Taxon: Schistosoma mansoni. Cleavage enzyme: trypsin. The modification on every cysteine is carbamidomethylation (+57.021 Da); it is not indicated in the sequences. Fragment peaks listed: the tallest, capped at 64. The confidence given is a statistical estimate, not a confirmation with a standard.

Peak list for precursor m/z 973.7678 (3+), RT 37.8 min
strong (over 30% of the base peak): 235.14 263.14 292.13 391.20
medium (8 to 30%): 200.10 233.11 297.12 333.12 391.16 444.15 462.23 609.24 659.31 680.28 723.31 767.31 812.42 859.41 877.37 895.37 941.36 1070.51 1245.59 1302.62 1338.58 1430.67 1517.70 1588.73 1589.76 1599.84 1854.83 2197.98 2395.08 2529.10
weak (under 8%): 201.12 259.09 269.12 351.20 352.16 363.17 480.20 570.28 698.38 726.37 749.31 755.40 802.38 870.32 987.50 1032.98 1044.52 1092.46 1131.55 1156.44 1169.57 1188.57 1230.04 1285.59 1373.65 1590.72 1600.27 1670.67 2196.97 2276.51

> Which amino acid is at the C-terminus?
It is aspartate (D).

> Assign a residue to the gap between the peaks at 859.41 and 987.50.
The difference is 128.09, which corresponds to lysine (K), residue mass 128.09.

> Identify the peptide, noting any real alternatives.
VYQAGGM(+15.99)PGGMHEASGAGGGSGKGPTIEEVD - secure, 98%

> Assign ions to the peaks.
mz,ion
200.10,QA internal
233.11,y2
235.14,a2
259.09,EE internal
263.14,b2
292.13,YQ internal
333.12,AGGM(+15.99) internal
363.17,YQA internal
391.20,b3
462.23,b4
480.20,PGGMH internal
609.24,PGGMHE internal
659.31,b7-CH4SO
723.31,b7
802.38,y7
859.41,y8
987.50,y9
1044.52,y10
1131.55,y11
1188.57,y12
1245.59,y13
1285.59,y14-NH3
1302.62,y14
1338.58,b14-CH4SO
1373.65,y15
1430.67,y16
1517.70,y17
1588.73,y18
1854.83,y20
2196.97,y24
2529.10,y28

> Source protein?
Heat shock 70 kDa protein homolog (P08418), residues 607 to 637 (other genes whose proteins hold it: 3).

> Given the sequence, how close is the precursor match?
With a calculated m/z of 973.7676, the error comes to +0.2 ppm.